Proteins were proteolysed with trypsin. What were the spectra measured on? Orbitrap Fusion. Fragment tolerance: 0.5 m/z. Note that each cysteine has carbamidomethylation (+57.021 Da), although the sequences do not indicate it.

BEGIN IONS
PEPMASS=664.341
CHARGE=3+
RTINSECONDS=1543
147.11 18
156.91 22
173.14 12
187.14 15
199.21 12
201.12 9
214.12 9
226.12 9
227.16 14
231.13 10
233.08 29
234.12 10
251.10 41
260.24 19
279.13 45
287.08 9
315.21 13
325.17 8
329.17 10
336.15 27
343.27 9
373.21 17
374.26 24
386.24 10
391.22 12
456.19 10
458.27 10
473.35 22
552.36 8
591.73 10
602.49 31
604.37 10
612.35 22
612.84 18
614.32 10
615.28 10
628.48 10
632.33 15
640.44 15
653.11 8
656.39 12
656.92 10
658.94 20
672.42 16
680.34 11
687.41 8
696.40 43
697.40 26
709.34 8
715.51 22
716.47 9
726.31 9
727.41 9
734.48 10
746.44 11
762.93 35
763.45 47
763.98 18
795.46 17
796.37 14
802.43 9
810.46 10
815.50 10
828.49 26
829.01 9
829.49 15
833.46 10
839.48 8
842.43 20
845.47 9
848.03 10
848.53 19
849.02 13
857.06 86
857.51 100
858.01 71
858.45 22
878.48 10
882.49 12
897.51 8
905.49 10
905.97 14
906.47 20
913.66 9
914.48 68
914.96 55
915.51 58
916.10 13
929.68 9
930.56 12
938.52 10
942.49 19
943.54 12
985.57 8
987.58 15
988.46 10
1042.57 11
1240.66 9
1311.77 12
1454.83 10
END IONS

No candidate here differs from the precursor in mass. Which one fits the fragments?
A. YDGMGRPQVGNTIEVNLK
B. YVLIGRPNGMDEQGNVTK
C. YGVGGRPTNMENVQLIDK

It is A, YDGMGRPQVGNTIEVNLK. Per candidate, the matched b and y ions number 20 for A, 4 for B and 7 for C.

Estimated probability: 0.99
Labelled peaks: 857.06 [y16(2+)], 914.48 [y17(2+)], 279.13 [b2], 251.10 [a2], 762.93 [y14(2+)], 602.49 [y5], 336.15 [b3], 828.49 [y15(2+)], 374.26 [y3], 715.51 [y6], 473.35 [y4], 260.24 [y2], 147.11 [y1], 987.58 [y9], 930.56 [y8], 656.39 [y12(2+)], 1311.77 [y12], 680.34 [b6], 988.46 [y9 iso1], 734.48 [y13(2+)], 905.49 [b8 or y17-H2O(2+)], 716.47 [y6 iso1]